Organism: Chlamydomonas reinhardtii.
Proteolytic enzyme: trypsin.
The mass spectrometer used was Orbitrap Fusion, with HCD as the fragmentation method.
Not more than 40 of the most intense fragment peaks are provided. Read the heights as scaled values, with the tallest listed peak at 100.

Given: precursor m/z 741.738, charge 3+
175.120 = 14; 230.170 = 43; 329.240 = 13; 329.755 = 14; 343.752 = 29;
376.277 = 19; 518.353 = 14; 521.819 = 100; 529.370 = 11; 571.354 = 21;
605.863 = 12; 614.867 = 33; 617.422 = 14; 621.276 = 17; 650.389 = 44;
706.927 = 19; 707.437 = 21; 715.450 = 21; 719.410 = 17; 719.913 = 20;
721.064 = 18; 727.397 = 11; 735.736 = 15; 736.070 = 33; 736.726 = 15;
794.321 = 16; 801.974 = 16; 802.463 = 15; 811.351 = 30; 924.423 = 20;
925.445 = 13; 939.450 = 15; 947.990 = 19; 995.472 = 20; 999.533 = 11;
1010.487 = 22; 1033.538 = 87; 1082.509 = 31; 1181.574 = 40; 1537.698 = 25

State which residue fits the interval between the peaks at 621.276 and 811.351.
Taking the difference yields 190.075, in agreement with tryptophan (W) with oxidation to kynurenine, residue mass 190.074.

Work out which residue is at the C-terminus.
Residue: arginine (R).

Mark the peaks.
y1 175.120 | intact tag 230.170 | b1 329.240 | b2²⁺ 343.752 | b6²⁺ 521.819 | b7²⁺ 571.354 | b8-H2O²⁺ 605.863 | b8²⁺ 614.867 | y5 621.276 | b9²⁺ 650.389 | b10²⁺ 706.927 | prec-H2O³⁺ 735.736 | prec-NH3³⁺ 736.070 | y6-NH3 794.321 | b11²⁺ 801.974 | y6 811.351 | y7 924.423 | y15²⁺ 947.990 | y8 995.472 | y9 1082.509 | y10 1181.574 | y14 1537.698

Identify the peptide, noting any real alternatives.
(+229.16)-VK(+229.16)PGSDVSALW(+3.99)C(+57.02)QTGR, good

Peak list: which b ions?
b1, b2, b6, b7, b8, b9, b10 and b11.

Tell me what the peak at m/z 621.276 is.
What appears at m/z 621.276 is y5, namely the last 5 residues (CQTGR), charge 1+.

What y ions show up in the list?
y1, y5, y6, y7, y8, y9, y10, y14 and y15.

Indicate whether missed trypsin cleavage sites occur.
None were missed.